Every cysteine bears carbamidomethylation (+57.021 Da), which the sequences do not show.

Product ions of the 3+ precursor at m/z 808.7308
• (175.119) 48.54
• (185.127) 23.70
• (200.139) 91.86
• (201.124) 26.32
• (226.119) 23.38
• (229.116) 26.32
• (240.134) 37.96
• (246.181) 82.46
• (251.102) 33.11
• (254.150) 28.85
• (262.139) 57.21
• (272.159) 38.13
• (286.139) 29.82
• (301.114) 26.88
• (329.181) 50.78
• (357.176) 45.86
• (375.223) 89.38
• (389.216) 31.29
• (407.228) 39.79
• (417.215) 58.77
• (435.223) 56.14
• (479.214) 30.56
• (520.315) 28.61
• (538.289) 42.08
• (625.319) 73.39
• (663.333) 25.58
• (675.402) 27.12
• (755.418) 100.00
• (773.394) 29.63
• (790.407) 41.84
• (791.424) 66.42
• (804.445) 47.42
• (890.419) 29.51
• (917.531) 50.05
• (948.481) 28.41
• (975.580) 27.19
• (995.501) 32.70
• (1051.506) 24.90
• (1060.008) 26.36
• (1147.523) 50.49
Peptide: not identified
Neutral mass: 2423.171 Da

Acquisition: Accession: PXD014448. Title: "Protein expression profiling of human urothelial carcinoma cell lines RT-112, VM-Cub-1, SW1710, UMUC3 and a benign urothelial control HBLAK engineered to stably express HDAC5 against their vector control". Source organism: Homo sapiens. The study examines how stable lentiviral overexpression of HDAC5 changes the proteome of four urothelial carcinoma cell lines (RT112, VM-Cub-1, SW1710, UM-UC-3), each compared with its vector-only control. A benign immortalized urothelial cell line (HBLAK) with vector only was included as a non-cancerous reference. Sample conditions: strain: UM-UC-3; material: cultured cells; genotype: HDAC5 overexpression (lentiviral); health: urothelial carcinoma; medium: DMEM GlutaMAX with 10% fetal calf serum. Cleavage enzyme: trypsin. Fragmentation by HCD; spectra measured on Q Exactive.